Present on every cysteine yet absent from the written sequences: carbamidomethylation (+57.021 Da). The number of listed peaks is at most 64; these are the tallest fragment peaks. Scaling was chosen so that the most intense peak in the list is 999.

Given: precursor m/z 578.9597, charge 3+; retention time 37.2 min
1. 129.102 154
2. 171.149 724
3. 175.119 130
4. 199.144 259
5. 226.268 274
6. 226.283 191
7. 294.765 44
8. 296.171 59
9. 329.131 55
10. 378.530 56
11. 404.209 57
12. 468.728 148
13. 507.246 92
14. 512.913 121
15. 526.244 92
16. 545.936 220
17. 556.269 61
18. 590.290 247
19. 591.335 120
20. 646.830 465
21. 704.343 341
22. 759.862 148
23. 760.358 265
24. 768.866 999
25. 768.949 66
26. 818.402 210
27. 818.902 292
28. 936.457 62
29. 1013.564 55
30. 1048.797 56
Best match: VVEDLKDESEPYRR - 0.99
Modified residues: none | Formula: C74H119N21O27 | Calculated monoisotopic mass: 1733.8584 Da | Precursor mass error: -0.7 ppm | Intensity explained: 82% | Backbone bonds with an ion: 10 of 13 | Protein: Uncharacterized protein (CHLRE_12g494100v5, A0A2K3D1T9) | Residues: 854-867 | Order taken from the database: S9-E10, P11-R13
Annotation: a2 at 171.149, y1 at 175.119, b2 at 199.144, y4++ at 296.171, y6++ at 404.209, y7++ at 468.728, y12+++ at 512.913, y8++ at 526.244, y13+++ at 545.936, y9++ at 590.290, y4 at 591.335, y10++ at 646.830, y11++ at 704.343, y12-H2O++ at 759.862, y12-NH3++ at 760.358, y12++ at 768.866, y13++ at 818.402, y13++ isotope at 818.902, y7 at 936.457

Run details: Organisms in this study: Synechocystis sp. PCC 6803 and Chlamydomonas reinhardtii. The sample: extract: co-immunoprecipitation eluate, in-gel trypsin digest. The enzyme used for digestion was trypsin. Ions fragmented via HCD.